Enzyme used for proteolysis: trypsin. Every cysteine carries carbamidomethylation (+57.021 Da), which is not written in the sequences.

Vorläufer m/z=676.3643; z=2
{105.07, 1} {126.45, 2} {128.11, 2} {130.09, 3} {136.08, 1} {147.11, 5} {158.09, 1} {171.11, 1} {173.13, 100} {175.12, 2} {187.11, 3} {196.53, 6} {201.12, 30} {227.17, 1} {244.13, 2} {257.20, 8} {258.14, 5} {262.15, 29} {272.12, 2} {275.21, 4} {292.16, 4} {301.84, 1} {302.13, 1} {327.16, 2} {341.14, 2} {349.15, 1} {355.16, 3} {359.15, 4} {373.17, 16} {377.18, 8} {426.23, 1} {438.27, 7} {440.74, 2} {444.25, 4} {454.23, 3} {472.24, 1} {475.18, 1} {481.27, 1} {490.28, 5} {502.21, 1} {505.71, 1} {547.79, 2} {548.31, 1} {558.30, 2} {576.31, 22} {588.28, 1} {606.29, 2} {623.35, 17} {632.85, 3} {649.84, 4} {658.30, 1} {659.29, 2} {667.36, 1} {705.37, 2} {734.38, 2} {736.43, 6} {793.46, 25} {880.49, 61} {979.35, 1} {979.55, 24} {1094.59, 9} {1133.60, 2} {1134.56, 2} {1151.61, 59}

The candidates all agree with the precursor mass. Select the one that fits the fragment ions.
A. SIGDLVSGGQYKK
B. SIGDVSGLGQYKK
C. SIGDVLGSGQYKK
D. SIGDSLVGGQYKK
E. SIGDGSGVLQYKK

SIGDVSGLGQYKK, listed as B. Ion matches (b and y): 14 for A, 19 for B, 17 for C, 14 for D and 13 for E.

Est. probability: 99%
Peak annotations:
- 130.09: y_1-NH3
- 136.08: immonium Y
- 147.11: y_1
- 171.11: internal IG
- 173.13: a_2
- 187.11: internal VS
- 201.12: b_2
- 244.13: internal VSG
- 257.20: y_2-H2O
- 258.14: b_3
- 272.12: internal GDV
- 275.21: y_2
- 292.16: internal YK
- 302.13: internal DVS
- 349.15: internal GQY
- 355.16: b_4-H2O
- 359.15: internal GDVS
- 373.17: b_4
- 438.27: y_3
- 440.74: y_8^2+
- 444.25: a_5
- 454.23: b_5-H2O
- 472.24: b_5
- 481.27: y_9-H2O^2+
- 490.28: y_9^2+
- 547.79: y_10^2+
- 576.31: y_11^2+
- 623.35: y_5
- 632.85: y_12^2+
- 667.36: prec-H2O^2+
- 736.43: y_6
- 793.46: y_7
- 880.49: y_8
- 979.55: y_9
- 1094.59: y_10
- 1133.60: y_11-H2O
- 1151.61: y_11